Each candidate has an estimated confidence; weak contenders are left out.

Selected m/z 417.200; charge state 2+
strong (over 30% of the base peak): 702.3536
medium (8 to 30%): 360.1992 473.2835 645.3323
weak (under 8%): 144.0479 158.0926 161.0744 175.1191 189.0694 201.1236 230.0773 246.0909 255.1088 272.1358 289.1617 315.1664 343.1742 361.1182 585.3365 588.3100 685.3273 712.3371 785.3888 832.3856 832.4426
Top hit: MGGDIANR
Certainty: almost certain
Mods: none; Molecular formula: C32H56N12O12S; Matched intensity: 93%; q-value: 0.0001; Taxon: Mus musculus; Neutral mass: 832.385 Da; Order taken from the database: none
Interpreted peaks: 702.3536: y7, 473.2835: y4, 645.3323: y6, 360.1992: y3, 189.0694: b2, 175.1191: y1, 588.3100: y5, 361.1182: b4, 161.0744: a2, 685.3273: y7-17, 343.1742: y3-17, 272.1358: y2-17, 289.1617: y2, 246.0909: b3, 230.0773: internal GGD, 158.0926: y1-17

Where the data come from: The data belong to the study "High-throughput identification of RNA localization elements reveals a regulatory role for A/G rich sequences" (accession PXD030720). Sample species: Mus musculus. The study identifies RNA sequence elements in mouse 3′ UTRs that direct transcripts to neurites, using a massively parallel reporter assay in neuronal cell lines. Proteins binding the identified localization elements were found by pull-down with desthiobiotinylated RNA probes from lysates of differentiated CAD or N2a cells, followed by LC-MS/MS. Sample conditions: material: RNA pull-down eluate from differentiated neuronal cell lysate; extract: desthiobiotinylated RNA affinity purification. The proteins were cleaved with trypsin. Spectra were acquired on Q Exactive HF. Where isotope peaks gave a fragment's charge, it was converted to its singly charged m/z.